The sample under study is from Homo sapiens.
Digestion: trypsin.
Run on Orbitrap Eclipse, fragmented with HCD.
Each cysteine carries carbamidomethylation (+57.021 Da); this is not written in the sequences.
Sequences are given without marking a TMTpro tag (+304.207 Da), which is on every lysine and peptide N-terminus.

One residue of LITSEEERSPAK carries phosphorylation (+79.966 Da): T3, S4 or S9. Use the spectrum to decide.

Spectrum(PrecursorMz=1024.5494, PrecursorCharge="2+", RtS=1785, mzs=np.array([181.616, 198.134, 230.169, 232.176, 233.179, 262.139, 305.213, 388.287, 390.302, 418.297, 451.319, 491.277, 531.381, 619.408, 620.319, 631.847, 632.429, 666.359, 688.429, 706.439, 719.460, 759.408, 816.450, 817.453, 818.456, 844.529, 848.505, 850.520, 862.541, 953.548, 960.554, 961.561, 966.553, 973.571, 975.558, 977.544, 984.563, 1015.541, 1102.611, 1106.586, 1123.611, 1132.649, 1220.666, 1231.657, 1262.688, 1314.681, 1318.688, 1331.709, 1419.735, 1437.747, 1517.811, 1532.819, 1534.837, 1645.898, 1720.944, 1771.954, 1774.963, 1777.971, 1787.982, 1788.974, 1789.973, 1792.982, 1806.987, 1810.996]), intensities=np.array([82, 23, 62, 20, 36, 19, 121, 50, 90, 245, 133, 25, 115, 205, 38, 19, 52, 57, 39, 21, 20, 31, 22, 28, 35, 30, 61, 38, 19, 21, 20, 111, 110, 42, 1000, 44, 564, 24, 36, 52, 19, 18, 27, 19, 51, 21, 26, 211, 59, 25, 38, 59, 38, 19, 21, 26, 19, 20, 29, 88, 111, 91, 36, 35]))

The position is S9, as in LITSEEERS[Phospho]PAK. A fit to b5 at 848.505, b7 at 1106.586 and b8 at 1262.688 is obtained with S9 and not with S4. Compatible with b3 at 632.429, b5 at 848.505 and b7 at 1106.586: S9. Not compatible: T3.

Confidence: secure
Peak identities: cleaved tag = 305.213, a1 = 390.302, b1 = 418.297, y1 = 451.319, b2 = 531.381, y3 = 619.408, b8++ = 631.847, b3 = 632.429, b9-H3PO4++ = 666.359, y4-H3PO4 = 688.429, b4 = 719.460, y5-H3PO4 = 844.529, b5 = 848.505, y6-H3PO4 = 973.571, precursor-H3PO4++ = 975.558, b6 = 977.544, precursor-H2O++ = 1015.541, y7-H3PO4 = 1102.611, b7 = 1106.586, y8-H3PO4 = 1231.657, b8 = 1262.688, y9-H3PO4 = 1318.688, b9-H3PO4 = 1331.709, y10-H3PO4 = 1419.735, y11-H3PO4 = 1532.819